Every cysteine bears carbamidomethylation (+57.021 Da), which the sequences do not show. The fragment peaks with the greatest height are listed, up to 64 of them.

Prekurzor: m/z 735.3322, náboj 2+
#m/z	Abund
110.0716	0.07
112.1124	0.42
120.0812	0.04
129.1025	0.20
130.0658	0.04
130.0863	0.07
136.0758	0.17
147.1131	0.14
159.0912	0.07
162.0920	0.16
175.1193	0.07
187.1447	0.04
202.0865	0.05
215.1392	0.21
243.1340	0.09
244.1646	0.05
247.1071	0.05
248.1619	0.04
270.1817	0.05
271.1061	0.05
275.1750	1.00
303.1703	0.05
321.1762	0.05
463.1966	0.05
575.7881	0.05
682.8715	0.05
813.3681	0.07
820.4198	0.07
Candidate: no reliable match
Neutral mass: 1468.650 Da

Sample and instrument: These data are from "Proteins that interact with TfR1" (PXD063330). The sample was taken from Homo sapiens. Conditions of this sample: material: cell lysate immunoprecipitate; genotype: stable Flag-TfR1 expression; treatment: anti-Flag pull-down (bait Flag-TfR1); extract: anti-Flag immunoprecipitation, gel-excised tryptic digest. Proteolytic enzyme: trypsin. MS/MS on Q Exactive, fragmentation by HCD.